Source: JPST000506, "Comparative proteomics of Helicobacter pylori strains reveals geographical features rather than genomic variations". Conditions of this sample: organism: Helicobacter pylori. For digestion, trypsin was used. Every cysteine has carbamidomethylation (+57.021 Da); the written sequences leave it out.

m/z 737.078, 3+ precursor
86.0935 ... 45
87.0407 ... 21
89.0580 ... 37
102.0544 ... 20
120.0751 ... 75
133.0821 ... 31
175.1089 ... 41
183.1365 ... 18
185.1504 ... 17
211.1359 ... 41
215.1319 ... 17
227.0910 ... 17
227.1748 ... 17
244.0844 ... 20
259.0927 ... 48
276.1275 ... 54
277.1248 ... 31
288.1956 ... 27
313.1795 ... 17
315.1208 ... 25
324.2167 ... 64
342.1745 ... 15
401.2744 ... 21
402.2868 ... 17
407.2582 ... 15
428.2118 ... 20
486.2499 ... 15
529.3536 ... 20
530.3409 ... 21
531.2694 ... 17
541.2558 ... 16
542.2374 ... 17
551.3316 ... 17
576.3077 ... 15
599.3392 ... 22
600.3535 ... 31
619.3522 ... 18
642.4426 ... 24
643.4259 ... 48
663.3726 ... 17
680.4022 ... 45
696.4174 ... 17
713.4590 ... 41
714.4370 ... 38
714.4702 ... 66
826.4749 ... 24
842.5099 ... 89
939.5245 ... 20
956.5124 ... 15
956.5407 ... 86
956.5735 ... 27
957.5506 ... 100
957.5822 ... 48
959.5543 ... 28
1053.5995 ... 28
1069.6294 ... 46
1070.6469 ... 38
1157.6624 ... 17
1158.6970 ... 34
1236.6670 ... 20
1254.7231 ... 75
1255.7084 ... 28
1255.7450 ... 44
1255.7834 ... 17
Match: FQPILLNEPSIN[Deamidated]EALQILR (fair, 80%)
Neutral mass: 2208.212 Da
Fragment assignments: imm. L/I 86.0935, imm. E 102.0544, y4 529.3536, y11-NH3 2+ 619.3522, y5 642.4426, PILLNE internal 680.4022, y6 713.4590, b7 826.4749, y7 842.5099, y8-H2O 939.5245, y8 957.5506, y9-NH3 1053.5995, y9 1070.6469, y10 1157.6624, y11 1254.7231